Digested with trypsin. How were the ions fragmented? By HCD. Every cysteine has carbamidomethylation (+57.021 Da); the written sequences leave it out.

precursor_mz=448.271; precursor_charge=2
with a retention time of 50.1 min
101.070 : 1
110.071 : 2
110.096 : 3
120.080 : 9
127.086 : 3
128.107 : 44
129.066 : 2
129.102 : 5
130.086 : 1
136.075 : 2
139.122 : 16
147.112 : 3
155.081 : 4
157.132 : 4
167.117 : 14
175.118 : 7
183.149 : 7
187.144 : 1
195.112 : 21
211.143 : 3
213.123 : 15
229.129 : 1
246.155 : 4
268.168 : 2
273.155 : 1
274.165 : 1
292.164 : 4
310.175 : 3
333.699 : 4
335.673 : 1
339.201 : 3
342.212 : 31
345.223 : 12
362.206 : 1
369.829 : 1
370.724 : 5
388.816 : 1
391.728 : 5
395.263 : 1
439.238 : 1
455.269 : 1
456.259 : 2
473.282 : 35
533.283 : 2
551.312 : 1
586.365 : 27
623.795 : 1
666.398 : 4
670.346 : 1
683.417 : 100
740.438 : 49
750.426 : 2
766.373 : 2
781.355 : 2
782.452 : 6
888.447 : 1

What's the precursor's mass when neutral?
The expression (m/z − 1.00728) × 2 evaluates to 894.527 Da.

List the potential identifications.
[Acetyl]-LGPLQVAR, high

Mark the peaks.
imm Q 101.070; GP-CO internal 127.086; a1 128.107; GP internal 155.081; y1 175.118; PL-CO internal 183.149; b2-H2O 195.112; PL internal 211.143; b2 213.123; y2-NH3 229.129; y2 246.155; b3-H2O 292.164; b3 310.175; y6-NH3 2+ 333.699; PLQ internal 339.201; y6 2+ 342.212; y3 345.223; y7-NH3 2+ 362.206; y7 2+ 370.724; y4-H2O 455.269; y4-NH3 456.259; y4 473.282; b5 551.312; y5 586.365; y6 683.417; y7 740.438

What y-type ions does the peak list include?
y1, y2, y3, y4, y5, y6 and y7.

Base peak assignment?
For m/z 683.417, the assignment is y6: the last 6 residues (PLQVAR), charge 1+.